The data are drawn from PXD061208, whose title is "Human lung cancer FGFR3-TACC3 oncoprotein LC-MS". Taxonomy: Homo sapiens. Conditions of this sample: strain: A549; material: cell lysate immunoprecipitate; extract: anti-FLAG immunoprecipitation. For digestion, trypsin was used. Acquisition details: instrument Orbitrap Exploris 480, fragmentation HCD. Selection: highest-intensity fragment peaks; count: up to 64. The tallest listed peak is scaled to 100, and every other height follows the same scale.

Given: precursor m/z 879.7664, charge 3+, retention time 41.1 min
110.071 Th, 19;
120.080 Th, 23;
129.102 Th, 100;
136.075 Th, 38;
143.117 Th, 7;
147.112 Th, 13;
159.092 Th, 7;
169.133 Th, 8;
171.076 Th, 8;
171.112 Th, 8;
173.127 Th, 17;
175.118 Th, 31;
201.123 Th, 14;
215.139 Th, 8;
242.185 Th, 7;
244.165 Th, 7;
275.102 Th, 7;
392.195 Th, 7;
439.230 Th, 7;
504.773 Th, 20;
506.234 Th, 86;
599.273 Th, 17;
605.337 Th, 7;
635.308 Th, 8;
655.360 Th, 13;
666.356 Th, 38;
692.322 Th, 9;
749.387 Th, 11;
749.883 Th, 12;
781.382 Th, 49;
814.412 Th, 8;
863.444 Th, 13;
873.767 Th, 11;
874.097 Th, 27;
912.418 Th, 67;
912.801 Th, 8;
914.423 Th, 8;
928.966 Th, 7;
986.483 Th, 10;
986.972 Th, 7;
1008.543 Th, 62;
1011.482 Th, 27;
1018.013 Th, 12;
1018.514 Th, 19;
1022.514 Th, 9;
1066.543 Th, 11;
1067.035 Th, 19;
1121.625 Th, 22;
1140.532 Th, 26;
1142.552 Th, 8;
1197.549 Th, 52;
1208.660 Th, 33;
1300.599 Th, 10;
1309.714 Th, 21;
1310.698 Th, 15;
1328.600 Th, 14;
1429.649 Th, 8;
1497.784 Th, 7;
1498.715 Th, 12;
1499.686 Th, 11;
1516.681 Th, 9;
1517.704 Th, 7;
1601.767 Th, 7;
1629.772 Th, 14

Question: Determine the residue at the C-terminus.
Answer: That is arginine (R).

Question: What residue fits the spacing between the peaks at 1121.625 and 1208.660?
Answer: gap=87.035; residue=serine (S); residue mass=87.032

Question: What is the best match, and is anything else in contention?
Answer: (+42.01)-SYGRPPPDVEGMTSLKVDNLTYR
Estimated confidence: 99%
Next best: n/a

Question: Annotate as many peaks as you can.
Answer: imm. Y = 136.08, internal SL-28 = 173.13, y(1) = 175.12, internal SL = 201.12, internal LT = 215.14, internal LK = 242.19, b(2)-18 = 275.10, y(3) = 439.23, y(8)(2+) = 504.77, b(4) = 506.23, b(11)(2+) = 599.27, y(11)(2+) = 655.36, y(5) = 666.36, y(13)(2+) = 749.39, y(13)(2+) iso1 = 749.88, y(6) = 781.38, y(15)(2+) = 863.44, precursor-18(3+) = 873.77, precursor-17(3+) = 874.10, b(8) = 912.42, b(17)(2+) = 928.97, b(18)(2+) = 986.48, y(8) = 1008.54, b(9) = 1011.48, y(18)(2+) = 1018.01, y(18)(2+) iso1 = 1018.51, y(19)(2+) = 1066.54, y(19)(2+) iso1 = 1067.04, y(9) = 1121.63, b(10) = 1140.53, b(11) = 1197.55, y(10) = 1208.66, a(12) = 1300.60, y(11) = 1309.71, b(12) = 1328.60, b(13) = 1429.65, y(13) = 1497.78, b(14) = 1516.68, a(15) = 1601.77, b(15) = 1629.77

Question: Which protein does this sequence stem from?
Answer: Serine/arginine-rich splicing factor 2 (SRSF2, Q01130), residues 2 to 24.

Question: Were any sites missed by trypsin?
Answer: 1 altogether: after K16.